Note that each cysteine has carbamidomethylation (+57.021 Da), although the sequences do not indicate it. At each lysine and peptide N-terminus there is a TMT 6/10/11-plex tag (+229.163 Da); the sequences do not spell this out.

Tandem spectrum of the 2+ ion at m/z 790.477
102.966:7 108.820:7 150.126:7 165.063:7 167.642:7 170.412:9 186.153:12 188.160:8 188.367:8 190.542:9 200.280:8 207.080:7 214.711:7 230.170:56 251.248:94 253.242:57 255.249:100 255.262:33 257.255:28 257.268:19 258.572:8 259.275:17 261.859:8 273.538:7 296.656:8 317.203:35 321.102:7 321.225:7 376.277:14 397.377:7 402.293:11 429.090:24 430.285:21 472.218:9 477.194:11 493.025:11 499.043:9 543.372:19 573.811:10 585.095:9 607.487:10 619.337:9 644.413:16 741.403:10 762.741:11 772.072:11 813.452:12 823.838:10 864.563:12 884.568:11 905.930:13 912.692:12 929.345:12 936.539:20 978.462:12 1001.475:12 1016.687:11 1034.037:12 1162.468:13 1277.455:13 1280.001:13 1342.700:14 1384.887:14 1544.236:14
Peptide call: SILTPSFSAAK
Confidence: 90%
Other candidates: nothing close
PTMs: only the fixed ones | Molecular formula: C67[13C]8H124N14[15N]2O20 | From protein: Thromboxane-A synthase (A0A3Q2CI12) | Species: Cyprinodon variegatus
Annotation:
m/z 230.170: intact tag
m/z 317.203: b1
m/z 376.277: y1
m/z 402.293: a2
m/z 430.285: b2
m/z 543.372: b3
m/z 644.413: b4
m/z 936.539: y7

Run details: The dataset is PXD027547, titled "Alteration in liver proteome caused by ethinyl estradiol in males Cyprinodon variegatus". Source species: Cyprinodon variegatus. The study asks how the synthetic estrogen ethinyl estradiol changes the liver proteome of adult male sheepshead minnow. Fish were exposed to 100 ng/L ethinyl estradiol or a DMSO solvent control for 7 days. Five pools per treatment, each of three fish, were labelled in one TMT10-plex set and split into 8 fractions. Conditions of this sample: run type: fraction series; material: liver; sex: male; TMT mix: 5 ethinyl estradiol 100 ng/L pools and 5 solvent control (DMSO) pools; time: 7 days exposure. Proteins were proteolysed with trypsin. Mass spectrometer used: LTQ Orbitrap Elite.